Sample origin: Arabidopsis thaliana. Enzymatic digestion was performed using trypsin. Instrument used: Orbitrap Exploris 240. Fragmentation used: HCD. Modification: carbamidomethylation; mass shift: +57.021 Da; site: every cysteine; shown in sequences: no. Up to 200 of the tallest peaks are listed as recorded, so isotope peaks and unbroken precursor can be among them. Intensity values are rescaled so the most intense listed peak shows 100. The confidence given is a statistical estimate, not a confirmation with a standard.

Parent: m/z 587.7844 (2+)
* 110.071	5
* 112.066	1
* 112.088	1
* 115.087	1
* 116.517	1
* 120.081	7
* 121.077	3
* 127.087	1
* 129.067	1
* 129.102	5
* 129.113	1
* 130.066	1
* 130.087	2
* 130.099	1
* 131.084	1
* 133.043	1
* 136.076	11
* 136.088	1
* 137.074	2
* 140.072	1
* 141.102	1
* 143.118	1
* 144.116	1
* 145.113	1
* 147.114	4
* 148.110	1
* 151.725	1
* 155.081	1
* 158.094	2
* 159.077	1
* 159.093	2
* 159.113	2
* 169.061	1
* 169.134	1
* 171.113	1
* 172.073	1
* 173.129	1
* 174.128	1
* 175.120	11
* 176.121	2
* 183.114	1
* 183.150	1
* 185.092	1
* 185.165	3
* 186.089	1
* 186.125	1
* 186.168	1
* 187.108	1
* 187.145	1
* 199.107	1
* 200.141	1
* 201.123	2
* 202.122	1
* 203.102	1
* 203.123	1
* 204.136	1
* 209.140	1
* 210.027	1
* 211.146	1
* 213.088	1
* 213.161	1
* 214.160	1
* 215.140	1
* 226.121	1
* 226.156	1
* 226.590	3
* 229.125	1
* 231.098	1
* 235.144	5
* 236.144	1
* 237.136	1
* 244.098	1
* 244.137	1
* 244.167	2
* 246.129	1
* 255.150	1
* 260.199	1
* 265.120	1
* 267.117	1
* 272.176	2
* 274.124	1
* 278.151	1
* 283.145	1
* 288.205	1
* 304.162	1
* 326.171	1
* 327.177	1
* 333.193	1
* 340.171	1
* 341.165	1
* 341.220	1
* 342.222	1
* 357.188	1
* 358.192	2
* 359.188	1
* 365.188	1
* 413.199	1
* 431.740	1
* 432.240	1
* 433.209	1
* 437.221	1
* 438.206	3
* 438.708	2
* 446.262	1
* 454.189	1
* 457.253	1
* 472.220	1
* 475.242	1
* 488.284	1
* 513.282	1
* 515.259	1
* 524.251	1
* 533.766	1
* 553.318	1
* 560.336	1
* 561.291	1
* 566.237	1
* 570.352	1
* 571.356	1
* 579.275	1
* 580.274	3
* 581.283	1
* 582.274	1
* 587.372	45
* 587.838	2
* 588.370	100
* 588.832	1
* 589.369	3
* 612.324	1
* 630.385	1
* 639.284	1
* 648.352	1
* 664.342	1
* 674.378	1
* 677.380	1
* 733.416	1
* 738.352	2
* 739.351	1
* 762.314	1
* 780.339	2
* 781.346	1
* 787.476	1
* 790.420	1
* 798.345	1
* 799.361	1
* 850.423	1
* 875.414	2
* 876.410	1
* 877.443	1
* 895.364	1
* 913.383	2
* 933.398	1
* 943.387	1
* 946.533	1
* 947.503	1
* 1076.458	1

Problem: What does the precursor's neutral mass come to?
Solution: By the relation M = (m/z − 1.00728) × 2, M is 1173.554 Da.

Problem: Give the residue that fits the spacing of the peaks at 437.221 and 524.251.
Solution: The step is 87.030; serine (S) has residue mass 87.032 and matches it.

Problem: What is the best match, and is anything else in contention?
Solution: WIHVDSFDR
Confidence in the match: fairly high, 95%

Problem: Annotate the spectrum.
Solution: 110.071 is immonium H; 112.088 is immonium R-NH3; 120.081 is immonium F; 129.113 is immonium R; 158.094 is y1-NH3; 159.093 is immonium W; 175.120 is y1; 176.121 is y1 isotope; 272.176 is a2; 326.171 is b5++; 437.221 is y3; 438.206 is y7++; 438.708 is y7++ isotope; 524.251 is y4; 579.275 is precursor-NH3++; 639.284 is y5; 738.352 is b6; 739.351 is b6 isotope; 875.414 is y7; 876.410 is y7 isotope

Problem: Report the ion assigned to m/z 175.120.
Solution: m/z 175.120 is labelled y1, which refers to the last residue (R), charge 1+.

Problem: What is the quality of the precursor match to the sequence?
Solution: That is an error of -2.1 ppm, since the calculated m/z is 587.7856.